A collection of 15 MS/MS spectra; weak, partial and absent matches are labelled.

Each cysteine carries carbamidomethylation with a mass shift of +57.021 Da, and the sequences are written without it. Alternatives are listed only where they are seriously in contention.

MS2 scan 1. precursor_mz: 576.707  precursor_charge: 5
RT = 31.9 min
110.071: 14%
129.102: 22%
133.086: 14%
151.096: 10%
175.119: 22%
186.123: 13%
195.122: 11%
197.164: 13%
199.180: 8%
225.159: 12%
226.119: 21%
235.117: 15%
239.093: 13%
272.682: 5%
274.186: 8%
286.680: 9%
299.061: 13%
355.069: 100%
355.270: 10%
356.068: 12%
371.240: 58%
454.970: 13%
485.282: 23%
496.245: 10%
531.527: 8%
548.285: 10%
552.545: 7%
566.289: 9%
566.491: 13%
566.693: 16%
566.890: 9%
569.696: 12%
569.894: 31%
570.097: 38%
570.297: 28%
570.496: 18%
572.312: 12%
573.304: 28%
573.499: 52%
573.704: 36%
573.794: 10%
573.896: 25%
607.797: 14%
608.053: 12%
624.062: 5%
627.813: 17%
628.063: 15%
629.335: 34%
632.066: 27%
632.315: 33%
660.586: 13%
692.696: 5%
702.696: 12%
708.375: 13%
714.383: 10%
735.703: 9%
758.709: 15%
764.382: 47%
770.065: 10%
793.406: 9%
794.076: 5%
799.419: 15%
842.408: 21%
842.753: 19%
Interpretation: KLLPHSEYSRPNRVPFNSQGSNPVR
Probability: 0.90
Modifications: none
Intensity explained: 36%
Precursor neutral mass: 2878.499 Da
Assigned peaks:
  110.07 Imm-H
  175.12 y1
  186.12 y3²⁺
  225.16 b2-NH3
  274.19 y2
  286.68 b5-NH3²⁺
  355.27 b3
  371.24 y3
  485.28 y4
  572.31 y5
  573.30 parent-NH3⁵⁺
  573.50 parent-NH3⁵⁺+i
  573.70 parent-NH3⁵⁺+2i
  629.34 y6
  708.38 b18³⁺
  764.38 y20³⁺
  770.07 b20³⁺
  842.41 y22³⁺

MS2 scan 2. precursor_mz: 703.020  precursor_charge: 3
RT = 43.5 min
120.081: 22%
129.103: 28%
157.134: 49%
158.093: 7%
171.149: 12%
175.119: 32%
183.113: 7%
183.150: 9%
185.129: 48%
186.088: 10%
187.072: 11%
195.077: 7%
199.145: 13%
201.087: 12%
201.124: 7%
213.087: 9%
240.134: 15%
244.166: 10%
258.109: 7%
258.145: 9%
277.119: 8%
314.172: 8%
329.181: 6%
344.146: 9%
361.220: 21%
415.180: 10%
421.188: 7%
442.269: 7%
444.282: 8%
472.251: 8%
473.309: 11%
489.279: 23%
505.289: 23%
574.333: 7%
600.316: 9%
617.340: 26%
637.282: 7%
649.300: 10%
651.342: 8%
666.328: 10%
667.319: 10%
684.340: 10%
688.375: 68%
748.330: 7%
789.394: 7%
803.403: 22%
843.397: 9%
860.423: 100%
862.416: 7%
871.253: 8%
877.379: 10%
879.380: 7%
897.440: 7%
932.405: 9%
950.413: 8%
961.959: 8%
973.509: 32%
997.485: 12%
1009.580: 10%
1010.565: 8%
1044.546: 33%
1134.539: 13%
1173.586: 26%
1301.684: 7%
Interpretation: [+42.0106]-MMLGRFREALGDAQQSVR
Probability: 0.99
Modifications: acetylation on the N-terminus
Intensity explained: 57%
Precursor neutral mass: 2106.038 Da
Assigned peaks:
  120.08 Imm-F
  157.13 int AL-CO
  158.09 y1-NH3
  175.12 y1
  185.13 int AL
  187.07 int DA
  201.09 int EA
  314.17 int EAL
  361.22 y3
  472.25 y4-NH3
  489.28 y4
  600.32 y5-NH3
  617.34 y5
  688.38 y6
  803.40 y7
  843.40 y8-NH3
  860.42 y8
  973.51 y9
  1044.55 y10
  1173.59 y11

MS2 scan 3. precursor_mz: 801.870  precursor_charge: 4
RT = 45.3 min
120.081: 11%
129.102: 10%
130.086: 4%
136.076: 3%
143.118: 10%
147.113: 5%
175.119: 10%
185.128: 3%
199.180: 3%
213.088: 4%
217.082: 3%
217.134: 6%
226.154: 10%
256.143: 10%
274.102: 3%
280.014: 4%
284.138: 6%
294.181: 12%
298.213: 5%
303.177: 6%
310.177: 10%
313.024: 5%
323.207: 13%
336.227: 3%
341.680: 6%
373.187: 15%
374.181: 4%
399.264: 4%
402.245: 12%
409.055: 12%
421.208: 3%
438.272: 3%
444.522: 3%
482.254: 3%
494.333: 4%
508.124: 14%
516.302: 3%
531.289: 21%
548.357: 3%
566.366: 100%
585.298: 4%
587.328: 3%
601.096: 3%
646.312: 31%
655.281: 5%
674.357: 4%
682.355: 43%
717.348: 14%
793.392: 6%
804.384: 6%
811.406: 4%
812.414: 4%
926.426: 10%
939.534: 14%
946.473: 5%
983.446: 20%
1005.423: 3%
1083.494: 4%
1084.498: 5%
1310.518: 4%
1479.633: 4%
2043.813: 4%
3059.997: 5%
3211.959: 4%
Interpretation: CDPFSVTEALIRTCLLN[+0.9840]ETGDEPFQYK
Probability: 0.65
Other possibilities: CDPFSVTEALIRTCLLNETGDEPFQYK via the M+1 peak 0.25
Either deamidation, or the instrument picked a heavier isotope.
Precursor neutral mass: 3203.451 Da
Assigned peaks under the best match:
  120.08 Imm-F
  129.10 y1-H2O
  130.09 y1-NH3
  136.08 Imm-Y
  147.11 y1
  274.10 int TGD
  298.21 int ALI
  310.18 y2
  341.68 y5²⁺
  373.19 int PFQ
  421.21 y3-NH3
  585.30 y4
  682.36 y5
  793.39 y6-H2O
  811.41 y6
  926.43 y7
  983.45 y8
  1084.50 y9

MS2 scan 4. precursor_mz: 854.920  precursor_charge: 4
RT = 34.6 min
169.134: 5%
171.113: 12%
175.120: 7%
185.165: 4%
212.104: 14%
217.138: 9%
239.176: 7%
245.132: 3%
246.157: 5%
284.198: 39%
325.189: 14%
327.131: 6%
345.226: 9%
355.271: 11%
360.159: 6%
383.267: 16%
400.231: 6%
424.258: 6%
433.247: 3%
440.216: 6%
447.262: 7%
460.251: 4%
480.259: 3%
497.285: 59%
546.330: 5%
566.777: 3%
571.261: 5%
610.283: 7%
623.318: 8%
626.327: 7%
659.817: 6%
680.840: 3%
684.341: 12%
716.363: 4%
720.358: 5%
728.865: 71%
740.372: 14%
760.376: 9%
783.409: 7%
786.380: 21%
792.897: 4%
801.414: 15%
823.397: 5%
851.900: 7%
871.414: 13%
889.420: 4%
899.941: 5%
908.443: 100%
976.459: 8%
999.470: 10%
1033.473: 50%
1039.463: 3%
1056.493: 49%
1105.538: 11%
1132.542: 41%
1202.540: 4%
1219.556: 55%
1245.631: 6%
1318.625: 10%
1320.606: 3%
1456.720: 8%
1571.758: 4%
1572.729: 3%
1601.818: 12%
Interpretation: LGIYPAVDPLDSTSRIM[+15.9949]DPNIVGSEHYDVAR
Probability: 0.90
Modifications: oxidation on M17
Intensity explained: 41%
Precursor neutral mass: 3415.651 Da
Assigned peaks:
  171.11 b2
  175.12 y1
  246.16 y2
  284.20 b3
  325.19 int PNI
  327.13 int DPN
  345.23 y3
  424.26 int PNIV
  440.22 int DPNI
  447.26 b4
  460.25 y4
  566.78 y10²⁺
  623.32 y5
  720.36 y13-NH3²⁺
  728.87 y13²⁺
  760.38 y6
  786.38 y14²⁺
  871.41 y7-H2O
  889.42 y7
  976.46 y8
  1033.47 y9
  1132.54 y10
  1245.63 y11
  1456.72 y13
  1571.76 y14

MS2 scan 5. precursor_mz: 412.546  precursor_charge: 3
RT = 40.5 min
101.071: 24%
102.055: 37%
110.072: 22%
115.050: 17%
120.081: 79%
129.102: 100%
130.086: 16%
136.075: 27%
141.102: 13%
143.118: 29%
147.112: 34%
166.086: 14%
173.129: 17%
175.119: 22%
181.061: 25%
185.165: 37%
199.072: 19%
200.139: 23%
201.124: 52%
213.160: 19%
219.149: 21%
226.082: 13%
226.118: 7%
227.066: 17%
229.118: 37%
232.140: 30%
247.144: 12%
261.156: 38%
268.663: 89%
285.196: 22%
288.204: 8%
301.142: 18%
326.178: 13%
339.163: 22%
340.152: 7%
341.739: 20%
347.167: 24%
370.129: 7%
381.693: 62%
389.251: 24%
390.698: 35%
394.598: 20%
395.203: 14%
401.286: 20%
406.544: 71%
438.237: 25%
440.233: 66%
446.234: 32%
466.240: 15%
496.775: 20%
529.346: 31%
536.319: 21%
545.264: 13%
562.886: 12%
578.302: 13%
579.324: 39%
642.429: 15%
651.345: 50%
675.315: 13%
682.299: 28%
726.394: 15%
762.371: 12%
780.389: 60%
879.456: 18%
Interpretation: QDLVEDFKNK
Probability: 0.99
Modifications: none
Intensity explained: 64%
Precursor neutral mass: 1234.616 Da
Assigned peaks:
  101.07 a1
  102.06 Imm-E
  120.08 Imm-F
  129.10 y1-H2O
  130.09 y1-NH3
  147.11 y1
  185.17 int LV-CO
  201.12 int DL-CO
  213.16 int LV
  226.08 b2-H2O
  227.07 b2-NH3
  229.12 int DL
  261.16 y2
  268.66 y4²⁺
  326.18 y5²⁺
  339.16 b3-H2O
  340.15 b3-NH3
  381.69 y6-H2O²⁺
  389.25 y3
  390.70 y6²⁺
  406.54 parent-H2O³⁺
  438.24 b4-H2O
  440.23 y7²⁺
  496.78 y8²⁺
  536.32 y4
  545.26 b9²⁺
  651.35 y5
  682.30 b6-H2O
  762.37 y6-H2O
  780.39 y6
  879.46 y7

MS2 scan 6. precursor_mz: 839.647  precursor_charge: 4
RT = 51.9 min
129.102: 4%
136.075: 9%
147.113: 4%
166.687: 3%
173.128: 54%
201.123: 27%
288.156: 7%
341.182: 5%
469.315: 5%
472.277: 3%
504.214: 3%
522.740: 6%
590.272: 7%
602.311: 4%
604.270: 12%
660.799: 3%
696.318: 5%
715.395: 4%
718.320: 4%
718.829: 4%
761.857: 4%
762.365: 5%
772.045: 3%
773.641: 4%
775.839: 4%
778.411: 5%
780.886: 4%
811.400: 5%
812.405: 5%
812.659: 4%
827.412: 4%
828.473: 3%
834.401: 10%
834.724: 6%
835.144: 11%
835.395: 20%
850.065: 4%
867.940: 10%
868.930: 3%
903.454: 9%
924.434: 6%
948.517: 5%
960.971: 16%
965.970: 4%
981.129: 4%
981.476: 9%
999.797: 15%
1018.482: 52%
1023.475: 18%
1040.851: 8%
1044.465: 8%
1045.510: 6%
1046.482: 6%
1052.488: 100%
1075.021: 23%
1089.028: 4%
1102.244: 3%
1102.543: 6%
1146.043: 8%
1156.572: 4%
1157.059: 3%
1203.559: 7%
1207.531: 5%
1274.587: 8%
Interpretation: SLSAGGRDEGNYLDDALVRQDAQDLYEAGEK
Probability: 0.99
Modifications: none
Intensity explained: 72%
Precursor neutral mass: 3354.559 Da
Assigned peaks:
  129.10 y1-H2O
  136.08 Imm-Y
  147.11 y1
  173.13 a2
  201.12 b2
  288.16 b3
  341.18 b4-H2O
  522.74 b11²⁺
  604.27 b12²⁺
  696.32 y6
  718.32 b14²⁺
  761.86 y13²⁺
  762.37 y13²⁺+i
  775.84 b15²⁺
  811.40 y14²⁺
  835.14 parent-H2O⁴⁺
  835.40 parent-NH3⁴⁺
  867.94 y15²⁺
  903.45 y16²⁺
  924.43 y8
  960.97 y17²⁺
  999.80 y27³⁺
  1018.48 y18²⁺
  1023.48 y28³⁺
  1044.47 b11
  1052.49 y9
  1075.02 y19²⁺
  1207.53 b12

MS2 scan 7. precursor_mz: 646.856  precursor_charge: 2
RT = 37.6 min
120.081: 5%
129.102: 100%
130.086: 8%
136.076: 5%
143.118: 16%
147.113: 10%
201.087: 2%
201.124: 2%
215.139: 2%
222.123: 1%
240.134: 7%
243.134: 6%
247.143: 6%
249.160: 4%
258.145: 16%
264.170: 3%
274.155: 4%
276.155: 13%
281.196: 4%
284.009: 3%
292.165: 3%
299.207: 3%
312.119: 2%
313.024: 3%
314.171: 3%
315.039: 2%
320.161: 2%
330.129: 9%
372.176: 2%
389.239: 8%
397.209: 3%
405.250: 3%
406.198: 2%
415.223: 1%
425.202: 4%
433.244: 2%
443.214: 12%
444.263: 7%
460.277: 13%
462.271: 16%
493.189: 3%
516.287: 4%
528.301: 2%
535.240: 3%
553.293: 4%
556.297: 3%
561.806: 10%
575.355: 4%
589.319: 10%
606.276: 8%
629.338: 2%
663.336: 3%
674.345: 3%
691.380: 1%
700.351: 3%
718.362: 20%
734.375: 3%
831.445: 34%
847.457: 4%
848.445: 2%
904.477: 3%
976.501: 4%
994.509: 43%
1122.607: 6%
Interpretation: GLKYIEEAIEK
Probability: 0.99
Modifications: none
Intensity explained: 82%
Precursor neutral mass: 1291.697 Da
Assigned peaks:
  129.10 y1-H2O
  130.09 y1-NH3
  136.08 Imm-Y
  143.12 a2
  147.11 y1
  201.09 int EA
  215.14 int IE-CO
  243.13 int IE
  258.15 y2-H2O
  264.17 int KY-CO
  276.16 y2
  281.20 b3-H2O
  292.17 int KY
  299.21 b3
  312.12 int EEA-H2O
  314.17 int EAI
  330.13 int EEA
  372.18 int IEE
  389.24 y3
  405.25 int LKY
  406.20 int YIE
  443.21 int IEEA
  444.26 b4-H2O
  460.28 y4
  462.27 b4
  535.24 int YIEE
  553.29 y9-NH3²⁺
  561.81 y9²⁺
  575.36 b5
  589.32 y5
  700.35 y6-H2O
  718.36 y6
  831.45 y7
  904.48 b8
  976.50 y8-H2O
  994.51 y8
  1122.61 y9

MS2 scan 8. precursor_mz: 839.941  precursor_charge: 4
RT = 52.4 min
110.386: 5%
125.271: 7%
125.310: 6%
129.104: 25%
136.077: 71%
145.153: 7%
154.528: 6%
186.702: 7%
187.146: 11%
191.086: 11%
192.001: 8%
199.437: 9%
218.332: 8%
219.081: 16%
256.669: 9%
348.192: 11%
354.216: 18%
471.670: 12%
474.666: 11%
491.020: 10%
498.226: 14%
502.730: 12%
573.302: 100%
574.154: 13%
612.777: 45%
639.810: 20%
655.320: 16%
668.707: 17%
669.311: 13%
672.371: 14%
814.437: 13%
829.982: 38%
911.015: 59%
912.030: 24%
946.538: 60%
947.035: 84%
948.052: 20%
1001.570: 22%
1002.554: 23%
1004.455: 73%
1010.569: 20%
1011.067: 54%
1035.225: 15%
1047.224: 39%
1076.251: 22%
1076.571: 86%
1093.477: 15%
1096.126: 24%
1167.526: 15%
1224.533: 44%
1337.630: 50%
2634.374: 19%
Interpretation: MSGSGRELGEYGLQAYTEVKTVTVKVPQKNS
Probability: 0.90
Modifications: none
Intensity explained: 55%
Precursor neutral mass: 3355.735 Da
Assigned peaks:
  136.08 Imm-Y
  191.09 a2
  219.08 b2
  348.19 y3
  354.22 int PQK
  502.73 b10²⁺
  573.30 y5
  612.78 b12²⁺
  669.31 b13²⁺
  672.37 y6
  911.02 y16²⁺
  946.54 y17²⁺
  947.04 y17²⁺+i
  1001.57 y18-H2O²⁺
  1004.46 b10
  1010.57 y18²⁺
  1167.53 b11
  1224.53 b12
  1337.63 b13

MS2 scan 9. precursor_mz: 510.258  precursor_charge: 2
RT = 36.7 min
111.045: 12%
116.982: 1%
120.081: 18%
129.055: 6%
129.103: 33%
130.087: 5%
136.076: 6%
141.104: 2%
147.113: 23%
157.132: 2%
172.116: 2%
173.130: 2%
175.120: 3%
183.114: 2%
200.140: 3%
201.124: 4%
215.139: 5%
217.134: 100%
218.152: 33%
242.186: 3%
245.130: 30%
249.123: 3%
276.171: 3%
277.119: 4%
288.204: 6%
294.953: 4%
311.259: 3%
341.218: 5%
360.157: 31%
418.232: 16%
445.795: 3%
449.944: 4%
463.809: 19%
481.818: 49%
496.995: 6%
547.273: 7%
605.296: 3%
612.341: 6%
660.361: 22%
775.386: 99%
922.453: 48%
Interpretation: PFDLEAQ[+0.9840]AK
Probability: 0.99
Modifications: deamidation on Q7
Intensity explained: 74%
Precursor neutral mass: 1018.501 Da
Assigned peaks:
  120.08 Imm-F
  129.10 y1-H2O
  130.09 y1-NH3
  147.11 y1
  200.14 y2-H2O
  201.12 y2-NH3
  217.13 a2
  218.15 y2
  245.13 b2
  360.16 b3
  418.23 y4
  547.27 y5
  660.36 y6
  775.39 y7
  922.45 y8

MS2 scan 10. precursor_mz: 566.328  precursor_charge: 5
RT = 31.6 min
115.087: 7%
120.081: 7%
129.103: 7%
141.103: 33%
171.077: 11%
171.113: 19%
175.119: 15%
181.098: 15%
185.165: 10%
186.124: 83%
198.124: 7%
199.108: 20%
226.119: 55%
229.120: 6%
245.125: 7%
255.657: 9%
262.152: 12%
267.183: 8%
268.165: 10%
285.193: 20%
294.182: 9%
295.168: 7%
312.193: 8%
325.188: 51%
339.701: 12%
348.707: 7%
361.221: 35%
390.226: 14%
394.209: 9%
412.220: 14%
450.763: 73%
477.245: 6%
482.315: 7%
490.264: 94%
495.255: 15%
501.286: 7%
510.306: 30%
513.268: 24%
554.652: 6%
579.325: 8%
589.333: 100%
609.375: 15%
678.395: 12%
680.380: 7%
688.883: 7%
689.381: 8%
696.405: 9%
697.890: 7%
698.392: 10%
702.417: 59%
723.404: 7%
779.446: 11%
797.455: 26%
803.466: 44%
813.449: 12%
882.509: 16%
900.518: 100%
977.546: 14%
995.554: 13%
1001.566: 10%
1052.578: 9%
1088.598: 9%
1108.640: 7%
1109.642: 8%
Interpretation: QN[+0.9840]ALLVRYTKKVPQVSTPTLVEVSR
Probability: 0.45
Other possibilities: QNALLVRYTKKVPQ[+0.9840]VSTPTLVEVSR 0.25; QNALLVRYTKKVPQVSTPTLVEVSR via the M+1 peak 0.15; Q[+0.9840]NALLVRYTKKVPQVSTPTLVEVSR 0.10
Precursor neutral mass: 2826.604 Da
Assigned peaks under the best match:
  171.11 int TP-CO
  175.12 y1
  181.10 int TP-H2O
  198.12 int PQ-CO
  199.11 int TP
  226.12 int PQ
  229.12 int VE
  245.13 y2-NH3
  262.15 y2
  294.18 int PTL-H2O
  295.17 y5²⁺
  312.19 int PTL
  325.19 int VPQ
  361.22 y3
  390.23 b7-NH3²⁺
  412.22 int PQVS
  450.76 y8²⁺
  490.26 y4
  501.29 y9²⁺
  513.27 int PQVST
  589.33 y5
  697.89 y13-H2O²⁺
  698.39 y13-H2O²⁺+i
  702.42 y6
  779.45 b7-NH3
  803.47 y7
  882.51 y8-H2O
  900.52 y8
  1001.57 y9
  1088.60 y10

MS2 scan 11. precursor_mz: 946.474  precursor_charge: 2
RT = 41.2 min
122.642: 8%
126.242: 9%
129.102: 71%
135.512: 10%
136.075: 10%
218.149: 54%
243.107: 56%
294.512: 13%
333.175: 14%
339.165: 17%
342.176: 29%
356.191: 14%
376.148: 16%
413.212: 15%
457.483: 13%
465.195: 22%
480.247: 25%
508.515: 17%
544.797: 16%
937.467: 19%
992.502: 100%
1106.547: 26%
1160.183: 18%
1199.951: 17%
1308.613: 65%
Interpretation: [+43.0058]-AKNQVAMNPTNTVFDAK
Probability: 0.90
Modifications: carbamylation on the N-terminus
Intensity explained: 70%
Precursor neutral mass: 1890.933 Da
Assigned peaks:
  129.10 y1-H2O
  218.15 y2
  243.11 int NQ
  333.18 y3
  342.18 int NQV
  413.21 int NQVA
  480.25 y4
  937.47 parent-H2O²⁺
  992.50 y9
  1106.55 y10
  1308.61 y12

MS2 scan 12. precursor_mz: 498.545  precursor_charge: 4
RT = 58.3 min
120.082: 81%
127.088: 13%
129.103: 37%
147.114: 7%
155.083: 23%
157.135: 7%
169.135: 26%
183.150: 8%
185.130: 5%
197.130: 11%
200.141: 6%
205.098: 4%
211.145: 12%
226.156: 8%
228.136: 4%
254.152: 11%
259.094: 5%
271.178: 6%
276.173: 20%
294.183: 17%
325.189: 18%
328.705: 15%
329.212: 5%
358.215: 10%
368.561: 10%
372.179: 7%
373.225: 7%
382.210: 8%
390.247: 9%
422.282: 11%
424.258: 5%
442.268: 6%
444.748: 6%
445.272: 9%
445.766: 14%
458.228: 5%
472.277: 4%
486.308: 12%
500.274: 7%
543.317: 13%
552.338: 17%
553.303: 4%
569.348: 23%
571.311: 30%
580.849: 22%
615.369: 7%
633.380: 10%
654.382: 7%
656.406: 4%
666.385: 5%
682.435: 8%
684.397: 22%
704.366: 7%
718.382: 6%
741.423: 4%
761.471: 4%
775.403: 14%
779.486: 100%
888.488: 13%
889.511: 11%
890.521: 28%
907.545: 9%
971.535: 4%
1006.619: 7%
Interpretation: IAKEEIFGPVQPLFKFK
Probability: 0.90
Modifications: none
Intensity explained: 87%
Precursor neutral mass: 1990.151 Da
Assigned peaks:
  120.08 Imm-F
  127.09 int GP-CO
  129.10 y1-H2O
  147.11 y1
  155.08 int GP
  157.14 a2
  169.14 int PV-CO
  183.15 int PL-CO
  185.13 b2
  197.13 int PV
  200.14 int AK
  205.10 int FG
  211.15 int PL
  228.14 int VQ
  254.15 int GPV
  259.09 int EE
  276.17 y2-H2O
  294.18 y2
  325.19 int PVQ
  358.22 int PLF
  368.56 y9³⁺
  372.18 int EEI
  382.21 int GPVQ
  390.25 y6²⁺
  422.28 y3
  424.26 b4-H2O
  442.27 b4
  444.75 b8²⁺
  445.77 y7-NH3²⁺
  458.23 int AKEE
  486.31 int PLFK
  500.27 int KEEI
  543.32 a5
  552.34 y9²⁺
  553.30 b5-H2O
  569.35 y4
  571.31 b5
  580.85 y10²⁺
  633.38 int PLFKF
  654.38 y11²⁺
  656.41 a6
  666.39 b6-H2O
  682.44 y5
  684.40 b6
  779.49 y6
  888.49 b8
  890.52 y7-NH3
  907.55 y7
  1006.62 y8

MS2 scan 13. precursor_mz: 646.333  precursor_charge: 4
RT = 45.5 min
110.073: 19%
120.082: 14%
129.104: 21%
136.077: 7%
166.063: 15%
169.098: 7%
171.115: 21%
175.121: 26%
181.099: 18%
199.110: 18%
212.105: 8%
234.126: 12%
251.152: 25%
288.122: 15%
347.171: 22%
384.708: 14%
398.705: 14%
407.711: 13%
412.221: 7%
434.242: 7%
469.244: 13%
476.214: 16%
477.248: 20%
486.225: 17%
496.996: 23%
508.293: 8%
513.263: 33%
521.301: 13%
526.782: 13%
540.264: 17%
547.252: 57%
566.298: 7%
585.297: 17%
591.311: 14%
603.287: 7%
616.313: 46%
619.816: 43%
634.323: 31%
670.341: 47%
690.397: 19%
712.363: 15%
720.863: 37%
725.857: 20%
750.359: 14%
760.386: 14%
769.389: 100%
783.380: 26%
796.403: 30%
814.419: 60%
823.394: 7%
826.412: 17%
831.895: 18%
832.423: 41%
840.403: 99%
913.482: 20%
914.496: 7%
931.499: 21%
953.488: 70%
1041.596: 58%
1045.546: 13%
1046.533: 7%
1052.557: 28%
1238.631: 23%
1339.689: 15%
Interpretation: [+42.0106]-SKKTFPTVNPTTGEVIGHVAEGDR
Probability: 0.90
Modifications: acetylation on the N-terminus
Intensity explained: 56%
Precursor neutral mass: 2581.303 Da
Assigned peaks:
  110.07 Imm-H
  120.08 Imm-F
  171.12 int IG
  175.12 y1
  181.10 int PT-H2O
  199.11 int PT
  212.11 int NP
  288.12 int TGE
  347.17 y3
  412.22 int PTVN
  476.21 y4
  477.25 y9²⁺
  486.23 int PTTGE
  513.26 y15³⁺
  526.78 y10²⁺
  547.25 y5
  585.30 int PTTGEV
  619.82 y12²⁺
  670.34 y13²⁺
  720.86 y14²⁺
  760.39 y15-H2O²⁺
  769.39 y15²⁺
  783.38 y7
  826.41 y16²⁺
  840.40 y8
  953.49 y9
  1052.56 y10
  1238.63 y12

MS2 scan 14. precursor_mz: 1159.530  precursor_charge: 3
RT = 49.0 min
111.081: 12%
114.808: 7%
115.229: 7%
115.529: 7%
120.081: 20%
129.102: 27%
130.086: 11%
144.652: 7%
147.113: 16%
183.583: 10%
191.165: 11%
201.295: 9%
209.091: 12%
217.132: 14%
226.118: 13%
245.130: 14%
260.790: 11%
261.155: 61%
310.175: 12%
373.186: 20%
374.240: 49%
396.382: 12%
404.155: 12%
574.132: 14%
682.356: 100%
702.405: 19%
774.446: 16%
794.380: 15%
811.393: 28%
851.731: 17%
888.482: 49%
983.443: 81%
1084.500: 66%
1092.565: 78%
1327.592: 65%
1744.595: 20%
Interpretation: SAN[+0.9840]CDPFSVTEALIRTCLLNETGDEPFQYK
Probability: 0.45
Other possibilities: SANCDPFSVTEALIRTCLLNETGDEPFQYK via the M+1 peak 0.10; another sequence or form 0.45
Either deamidation, or the instrument picked a heavier isotope.
Precursor neutral mass: 3475.568 Da
Assigned peaks under the best match:
  120.08 Imm-F
  129.10 y1-H2O
  130.09 y1-NH3
  147.11 y1
  217.13 int PF-CO
  245.13 int PF
  310.18 y2
  373.19 int PFQ
  682.36 y5
  794.38 y6-NH3
  811.39 y6
  983.44 y8
  1084.50 y9
  1327.59 y11

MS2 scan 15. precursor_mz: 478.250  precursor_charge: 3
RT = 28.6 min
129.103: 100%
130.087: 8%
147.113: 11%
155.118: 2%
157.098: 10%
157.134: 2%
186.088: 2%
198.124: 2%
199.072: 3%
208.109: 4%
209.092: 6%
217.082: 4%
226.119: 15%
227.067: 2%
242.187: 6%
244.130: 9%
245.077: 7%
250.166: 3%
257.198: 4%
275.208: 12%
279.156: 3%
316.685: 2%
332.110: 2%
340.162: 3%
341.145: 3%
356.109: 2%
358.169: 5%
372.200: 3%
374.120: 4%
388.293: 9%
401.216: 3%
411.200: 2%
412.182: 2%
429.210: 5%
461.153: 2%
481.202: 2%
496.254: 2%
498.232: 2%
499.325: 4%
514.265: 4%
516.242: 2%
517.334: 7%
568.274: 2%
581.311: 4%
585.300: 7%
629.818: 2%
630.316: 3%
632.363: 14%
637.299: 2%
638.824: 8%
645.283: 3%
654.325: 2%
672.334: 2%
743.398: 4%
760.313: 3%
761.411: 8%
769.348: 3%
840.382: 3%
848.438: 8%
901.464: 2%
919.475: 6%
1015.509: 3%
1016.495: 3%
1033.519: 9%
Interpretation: GVDKNASEDEIKK
Probability: 0.99
Modifications: none
Intensity explained: 82%
Precursor neutral mass: 1431.728 Da
Assigned peaks:
  129.10 a2
  130.09 y1-NH3
  147.11 y1
  157.10 b2
  186.09 int NA
  199.07 int SE-H2O
  217.08 int SE
  227.07 int ED-H2O
  242.19 int IK
  244.13 a3
  245.08 int ED
  250.17 y4-H2O²⁺
  257.20 y2-H2O
  275.21 y2
  316.69 y5²⁺
  332.11 int SED
  356.11 int EDE-H2O
  372.20 y6-H2O²⁺
  374.12 int EDE
  388.29 y3
  401.22 int KNAS
  429.21 int DKNA
  461.15 int SEDE
  496.25 b5-H2O
  499.33 y4-H2O
  514.27 b5
  517.33 y4
  568.27 b6-NH3
  581.31 y10²⁺
  585.30 b6
  629.82 y11-H2O²⁺
  630.32 y11-NH3²⁺
  632.36 y5
  638.82 y11²⁺
  654.33 b7-H2O
  672.33 b7
  743.40 y6-H2O
  761.41 y6
  848.44 y7
  901.46 y8-H2O
  919.48 y8
  1015.51 y9-H2O
  1016.50 y9-NH3
  1033.52 y9

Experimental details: The sample comes from Homo sapiens. For these spectra the fragmentation method was HCD.